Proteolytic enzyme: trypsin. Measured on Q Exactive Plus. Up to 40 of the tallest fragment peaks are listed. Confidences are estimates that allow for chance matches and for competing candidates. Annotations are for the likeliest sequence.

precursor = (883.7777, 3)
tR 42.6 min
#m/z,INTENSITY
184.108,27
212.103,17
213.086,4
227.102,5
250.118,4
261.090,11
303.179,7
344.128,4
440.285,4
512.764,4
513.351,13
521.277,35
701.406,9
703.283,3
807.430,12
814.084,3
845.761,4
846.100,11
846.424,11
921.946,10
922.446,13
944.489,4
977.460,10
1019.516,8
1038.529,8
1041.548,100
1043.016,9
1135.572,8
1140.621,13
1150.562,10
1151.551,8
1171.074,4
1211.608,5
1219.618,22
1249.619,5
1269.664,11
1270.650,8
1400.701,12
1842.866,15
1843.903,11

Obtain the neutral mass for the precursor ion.
The calculation (m/z − 1.00728) × 3 returns 2648.311 Da.

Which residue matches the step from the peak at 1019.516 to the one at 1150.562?
The spacing of 131.046 matches methionine (M), whose residue mass is 131.040.

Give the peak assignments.
513.351 (y4+), 701.406 (y6+ +GM), 944.489 (y8+ +NE), 1041.548 (y9+ +P), 521.277 (y9++), 1140.621 (y10+ +V), 1269.664 (y11+ +E), 1400.701 (y12+ +M), 1842.866 (y16+), 921.946 (y16++), 1171.074 (y21++), 1219.618 (y22++ +P), 845.761 (y23+++ +P), 212.103 (b2+ +NP), 807.430 (b8+), 1019.516 (b10+ +PD), 1150.562 (b11+ +M), 1249.619 (b12+ +V), 512.764 (y9-NH3++), 977.460 (y17-NH3++), 184.108 (a2+), 213.086 (int(PD)), 261.090 (int(ME)), 344.128 (int(PDM)), 846.100 (y23+++ isotope), 922.446 (y16++ isotope)

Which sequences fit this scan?
NPPGTVIQPDMVMEVPNEGMPIKR (99%)